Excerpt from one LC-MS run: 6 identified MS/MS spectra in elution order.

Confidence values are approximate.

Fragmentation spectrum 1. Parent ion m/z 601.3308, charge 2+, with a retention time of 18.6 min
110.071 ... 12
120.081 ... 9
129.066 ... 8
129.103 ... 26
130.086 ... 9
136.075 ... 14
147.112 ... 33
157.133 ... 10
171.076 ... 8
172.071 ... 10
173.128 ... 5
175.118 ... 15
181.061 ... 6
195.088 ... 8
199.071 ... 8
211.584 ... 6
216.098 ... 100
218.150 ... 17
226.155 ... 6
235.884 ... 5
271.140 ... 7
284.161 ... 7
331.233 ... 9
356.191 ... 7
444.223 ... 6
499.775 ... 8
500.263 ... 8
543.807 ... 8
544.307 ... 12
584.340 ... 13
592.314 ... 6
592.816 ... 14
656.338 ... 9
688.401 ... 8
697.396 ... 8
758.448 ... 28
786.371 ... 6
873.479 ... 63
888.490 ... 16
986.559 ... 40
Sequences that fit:
- TNIDGK[+114.0429]QIAK	secure, 99%
Elemental formula: C50H88N16O18
Precursor error: +0.7 ppm
Bond coverage: 6 of 9
Labelled peaks:
m/z 216.098: b2
m/z 873.479: y7
m/z 986.559: y8
m/z 147.112: y1
m/z 758.448: y6
m/z 129.103: y1-H2O
m/z 218.150: y2
m/z 592.816: precursor-NH3++
m/z 130.086: y1-NH3
m/z 331.233: y3
m/z 199.071: b2-NH3

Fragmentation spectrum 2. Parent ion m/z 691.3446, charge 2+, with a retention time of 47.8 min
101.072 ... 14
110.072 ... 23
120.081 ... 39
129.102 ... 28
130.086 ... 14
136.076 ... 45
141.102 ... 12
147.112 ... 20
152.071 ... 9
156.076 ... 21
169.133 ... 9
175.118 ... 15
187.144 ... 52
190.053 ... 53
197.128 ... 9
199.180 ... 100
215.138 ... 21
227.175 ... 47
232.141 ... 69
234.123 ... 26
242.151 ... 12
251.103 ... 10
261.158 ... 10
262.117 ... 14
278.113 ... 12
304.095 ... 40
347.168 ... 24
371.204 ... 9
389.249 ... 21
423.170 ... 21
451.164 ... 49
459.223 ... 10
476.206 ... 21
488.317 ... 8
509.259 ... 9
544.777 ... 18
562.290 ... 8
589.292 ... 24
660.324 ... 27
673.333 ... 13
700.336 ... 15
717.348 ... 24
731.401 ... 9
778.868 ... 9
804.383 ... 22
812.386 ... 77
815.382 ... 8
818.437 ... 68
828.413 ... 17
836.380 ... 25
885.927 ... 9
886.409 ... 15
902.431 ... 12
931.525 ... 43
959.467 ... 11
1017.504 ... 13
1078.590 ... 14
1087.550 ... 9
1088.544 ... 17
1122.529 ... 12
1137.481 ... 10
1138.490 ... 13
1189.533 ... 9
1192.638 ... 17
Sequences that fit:
- [+42.0106]-M[+15.9949]NFISDQVK[+114.0429]K	secure, 99%
Elemental formula: C59H96N16O20S
Precursor error: +2.8 ppm
Bond coverage: 8 of 9
Labelled peaks:
m/z 818.437: y6
m/z 190.053: b1
m/z 451.164: b3
m/z 931.525: y7
m/z 304.095: b2
m/z 120.081: imm(F)
m/z 129.102: y1-H2O
m/z 423.170: a3
m/z 389.249: y2
m/z 147.112: y1
m/z 1192.638: y9
m/z 1078.590: y8
m/z 101.072: imm(Q)
m/z 130.086: y1-NH3
m/z 731.401: y5
m/z 488.317: y3

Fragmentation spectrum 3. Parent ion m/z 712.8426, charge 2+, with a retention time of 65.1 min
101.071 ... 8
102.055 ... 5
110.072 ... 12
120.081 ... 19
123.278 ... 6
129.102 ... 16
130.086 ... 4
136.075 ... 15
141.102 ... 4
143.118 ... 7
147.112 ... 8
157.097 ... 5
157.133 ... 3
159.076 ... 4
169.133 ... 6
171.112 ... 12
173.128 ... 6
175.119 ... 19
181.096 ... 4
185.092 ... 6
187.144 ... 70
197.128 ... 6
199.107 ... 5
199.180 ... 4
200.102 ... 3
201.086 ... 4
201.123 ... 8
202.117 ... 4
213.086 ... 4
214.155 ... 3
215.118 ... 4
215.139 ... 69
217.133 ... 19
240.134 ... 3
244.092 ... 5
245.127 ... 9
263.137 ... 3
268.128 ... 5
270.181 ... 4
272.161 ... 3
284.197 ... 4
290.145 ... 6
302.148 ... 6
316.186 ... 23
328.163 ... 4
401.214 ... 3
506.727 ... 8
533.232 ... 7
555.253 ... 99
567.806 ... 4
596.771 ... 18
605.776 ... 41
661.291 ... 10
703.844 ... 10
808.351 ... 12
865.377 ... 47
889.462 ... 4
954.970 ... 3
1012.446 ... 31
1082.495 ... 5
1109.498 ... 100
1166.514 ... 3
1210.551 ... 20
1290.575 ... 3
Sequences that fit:
- TLTPFGFQNEDR	secure, 99%
Elemental formula: C63H93N17O21
Precursor error: -1.8 ppm
Bond coverage: 9 of 11
Labelled peaks:
m/z 1109.498: y9
m/z 555.253: y9++
m/z 187.144: a2
m/z 215.139: b2
m/z 865.377: y7
m/z 605.776: y10++
m/z 1012.446: y8
m/z 316.186: b3
m/z 1210.551: y10
m/z 175.119: y1
m/z 217.133: int. PF-CO
m/z 120.081: imm(F)
m/z 596.771: y10-H2O++
m/z 808.351: y6
m/z 171.112: int. TP-CO
m/z 661.291: y5
m/z 703.844: precursor-H2O++
m/z 245.127: int. PF
m/z 506.727: y8++
m/z 101.071: imm(Q)
m/z 533.232: y4
m/z 197.128: b2-H2O
m/z 290.145: y2
m/z 302.148: int. PFG
m/z 199.107: int. TP
m/z 244.092: int. NE
m/z 102.055: imm(E)
m/z 181.096: int. TP-H2O

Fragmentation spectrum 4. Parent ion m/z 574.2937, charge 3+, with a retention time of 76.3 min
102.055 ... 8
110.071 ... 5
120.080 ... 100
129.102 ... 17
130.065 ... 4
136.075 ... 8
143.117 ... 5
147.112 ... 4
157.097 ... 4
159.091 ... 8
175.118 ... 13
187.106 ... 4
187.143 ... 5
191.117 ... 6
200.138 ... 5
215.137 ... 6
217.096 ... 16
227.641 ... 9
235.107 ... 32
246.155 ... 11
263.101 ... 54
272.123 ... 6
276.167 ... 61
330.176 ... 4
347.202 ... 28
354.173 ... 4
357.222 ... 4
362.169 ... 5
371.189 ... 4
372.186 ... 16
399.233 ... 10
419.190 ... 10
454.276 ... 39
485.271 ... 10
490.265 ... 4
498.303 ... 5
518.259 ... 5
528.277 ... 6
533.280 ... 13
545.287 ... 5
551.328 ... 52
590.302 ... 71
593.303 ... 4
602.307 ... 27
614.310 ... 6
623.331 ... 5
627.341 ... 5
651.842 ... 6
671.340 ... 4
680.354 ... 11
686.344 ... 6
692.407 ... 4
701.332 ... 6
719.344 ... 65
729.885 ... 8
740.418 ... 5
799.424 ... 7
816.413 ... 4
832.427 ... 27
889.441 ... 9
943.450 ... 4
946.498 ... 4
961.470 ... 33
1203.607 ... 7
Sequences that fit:
- FDVGVK[+114.0429]EIEGWTAR	secure, 99%
Elemental formula: C77H117N21O24
Precursor error: +0.7 ppm
Bond coverage: 12 of 13
Labelled peaks:
m/z 120.080: imm(F)
m/z 590.302: y5
m/z 719.344: y6
m/z 263.101: b2
m/z 961.470: y8
m/z 235.107: a2
m/z 347.202: y3
m/z 832.427: y7
m/z 602.307: y9++
m/z 129.102: int. VG-CO
m/z 372.186: b6-NH3++
m/z 175.118: y1
m/z 533.280: y4
m/z 680.354: y11++
m/z 246.155: y2
m/z 485.271: int. K[+114.0429]EI
m/z 399.233: int. GVK[+114.0429]
m/z 419.190: b4
m/z 889.441: b7
m/z 159.091: imm(W)
m/z 729.885: y12++
m/z 102.055: imm(E)
m/z 1203.607: y9
m/z 701.332: y6-H2O
m/z 614.310: int. K[+114.0429]EIE
m/z 651.842: y10++
m/z 528.277: int. GVK[+114.0429]E
m/z 272.123: int. DVG
m/z 518.259: b5
m/z 362.169: b3
m/z 498.303: int. VGVK[+114.0429]
m/z 490.265: a5
m/z 157.097: int. VG
m/z 593.303: y9-H2O++
m/z 371.189: int. DVGV
m/z 671.340: y11-H2O++
m/z 330.176: y3-NH3

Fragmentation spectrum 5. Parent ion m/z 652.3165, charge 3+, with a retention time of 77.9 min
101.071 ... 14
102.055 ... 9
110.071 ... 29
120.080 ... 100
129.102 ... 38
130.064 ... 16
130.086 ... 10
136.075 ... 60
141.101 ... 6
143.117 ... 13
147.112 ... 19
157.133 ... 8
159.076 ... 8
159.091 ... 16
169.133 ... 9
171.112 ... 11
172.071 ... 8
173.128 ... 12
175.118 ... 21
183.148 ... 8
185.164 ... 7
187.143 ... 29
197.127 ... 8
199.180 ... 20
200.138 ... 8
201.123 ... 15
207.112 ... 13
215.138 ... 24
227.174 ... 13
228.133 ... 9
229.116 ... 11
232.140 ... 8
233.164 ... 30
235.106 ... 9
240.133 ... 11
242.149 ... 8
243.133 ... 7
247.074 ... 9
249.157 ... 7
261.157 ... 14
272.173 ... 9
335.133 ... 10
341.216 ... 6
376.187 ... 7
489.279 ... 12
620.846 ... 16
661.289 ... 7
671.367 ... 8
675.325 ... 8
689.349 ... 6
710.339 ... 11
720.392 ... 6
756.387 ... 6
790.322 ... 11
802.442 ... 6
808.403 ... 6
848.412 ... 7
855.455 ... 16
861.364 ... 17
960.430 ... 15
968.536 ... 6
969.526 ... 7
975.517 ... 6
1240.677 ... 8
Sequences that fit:
- FIDMVFK[+114.0429]VAEQDNER	secure, 99%
Elemental formula: C85H131N23O28S
Precursor error: +1.1 ppm
Bond coverage: 8 of 14
Labelled peaks:
m/z 120.080: imm(F)
m/z 233.164: a2
m/z 175.118: y1
m/z 861.364: y7
m/z 960.430: y8
m/z 101.071: imm(Q)
m/z 261.157: b2
m/z 489.279: int. VFK[+114.0429]
m/z 790.322: y6
m/z 102.055: imm(E)
m/z 675.325: y10++
m/z 661.289: y5
m/z 376.187: b3

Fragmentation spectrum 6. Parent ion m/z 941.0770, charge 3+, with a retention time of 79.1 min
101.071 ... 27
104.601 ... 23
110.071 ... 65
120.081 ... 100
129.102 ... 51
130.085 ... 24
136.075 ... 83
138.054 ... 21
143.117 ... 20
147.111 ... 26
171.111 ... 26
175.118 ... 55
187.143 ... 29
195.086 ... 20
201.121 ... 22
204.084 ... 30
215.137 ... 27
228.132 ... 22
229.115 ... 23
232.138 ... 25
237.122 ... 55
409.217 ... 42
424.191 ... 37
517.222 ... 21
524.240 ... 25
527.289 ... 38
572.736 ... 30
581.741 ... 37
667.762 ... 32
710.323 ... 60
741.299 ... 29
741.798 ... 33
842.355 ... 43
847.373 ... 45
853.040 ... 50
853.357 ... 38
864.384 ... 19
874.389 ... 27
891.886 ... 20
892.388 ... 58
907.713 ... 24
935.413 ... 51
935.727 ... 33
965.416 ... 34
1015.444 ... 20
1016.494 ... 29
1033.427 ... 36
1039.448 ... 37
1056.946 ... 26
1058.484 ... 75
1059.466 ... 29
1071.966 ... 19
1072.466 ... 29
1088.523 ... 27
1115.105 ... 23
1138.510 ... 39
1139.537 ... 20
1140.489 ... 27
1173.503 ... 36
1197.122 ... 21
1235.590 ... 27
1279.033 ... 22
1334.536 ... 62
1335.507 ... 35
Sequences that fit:
- TYGGYHNVFVTTFGDEGEHWDSFR	secure, 99%
Elemental formula: C129H169N33O40
Precursor error: -4.0 ppm
Bond coverage: 15 of 23
Source protein: Gamma-glutamyl peptidase 1 (GGP1, Q9M0A7)
Protein's organism: Arabidopsis thaliana
Labelled peaks:
m/z 120.081: imm(F)
m/z 136.075: imm(Y)
m/z 110.071: imm(H)
m/z 1334.536: y11
m/z 710.323: y5
m/z 892.388: b8
m/z 175.118: y1
m/z 237.122: a2
m/z 935.413: precursor-NH3+++
m/z 847.373: y6
m/z 842.355: y14++
m/z 409.217: y3
m/z 1138.510: b10
m/z 424.191: y6++
m/z 581.741: y9++
m/z 1039.448: b9
m/z 1033.427: y8
m/z 965.416: y16++
m/z 741.798: y12++ iso1
m/z 667.762: y11++
m/z 572.736: y9-H2O++
m/z 741.299: y12++
m/z 1072.466: y18++ iso1
m/z 1140.489: y19++
m/z 874.389: b8-H2O
m/z 524.240: y4
m/z 201.121: int. VT
m/z 1279.033: y22++
m/z 517.222: y8++
m/z 891.886: y15++
m/z 1015.444: y8-H2O
m/z 864.384: a8
m/z 1071.966: y18++

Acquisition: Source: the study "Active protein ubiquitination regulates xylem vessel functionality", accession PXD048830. Species: Arabidopsis thaliana. Arabidopsis seedlings carrying inducible VND7-VP16-GR, vector control, and seiv6 or seiv9 suppressor mutants were treated with dexamethasone or DMSO for 6 h. Ubiquitinated peptides were enriched and profiled to see how VND7 induction changes ubiquitination and how seiv mutations disturb it. Experimental condition: material: seedling; treatment: dexamethasone (DEX); dose: 10 uM; time: 6 h; medium: Murashige and Skoog medium; extract: ubiquitin remnant (K-ε-GG) peptide immunoprecipitation. The proteins were cleaved with trypsin. Spectra were recorded on Q Exactive Plus using HCD fragmentation.